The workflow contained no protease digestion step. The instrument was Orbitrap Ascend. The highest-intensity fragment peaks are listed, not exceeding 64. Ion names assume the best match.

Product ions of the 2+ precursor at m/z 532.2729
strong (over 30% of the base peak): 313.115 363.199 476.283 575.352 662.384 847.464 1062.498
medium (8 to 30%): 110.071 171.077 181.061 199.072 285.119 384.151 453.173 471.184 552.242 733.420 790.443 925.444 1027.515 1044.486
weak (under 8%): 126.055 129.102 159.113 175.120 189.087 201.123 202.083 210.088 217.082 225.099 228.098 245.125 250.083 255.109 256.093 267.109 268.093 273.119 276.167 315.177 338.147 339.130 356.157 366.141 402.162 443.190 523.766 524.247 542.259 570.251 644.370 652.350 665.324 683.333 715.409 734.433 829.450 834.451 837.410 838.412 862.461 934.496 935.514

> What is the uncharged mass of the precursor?
1062.531 Da, the result of (m/z minus 1.00728) times 2.

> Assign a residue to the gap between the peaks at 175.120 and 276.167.
Gap of 101.047 observed, consistent with residue mass 101.048 for threonine (T).

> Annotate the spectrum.
- y1, 175.120
- y2, 276.167
- y3, 363.199
- y4, 476.283
- y5, 575.352
- y6, 662.384
- y7, 733.420
- y8, 790.443
- y9, 847.464
- y10, 934.496
- b2, 217.082
- b5, 402.162
- y6-H2O, 644.370
- y7-H2O, 715.409
- y9-H2O, 829.450
- b2-H2O, 199.072
- b3-H2O, 256.093
- b4-H2O, 313.115
- b5-H2O, 384.151
- b6-H2O, 471.184
- b7-H2O, 570.251
- b8-H2O, 683.333
- a2, 189.087
- int. IS, 201.123
- int. SGG, 202.083
- int. SGGA, 273.119

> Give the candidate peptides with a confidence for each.
  ESGGASVISTR, 99%

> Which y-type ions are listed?
y1, y2, y3, y4, y5, y6, y7, y8, y9 and y10.

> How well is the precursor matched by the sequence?
Against the calculated m/z of 532.2726, the error is +0.7 ppm.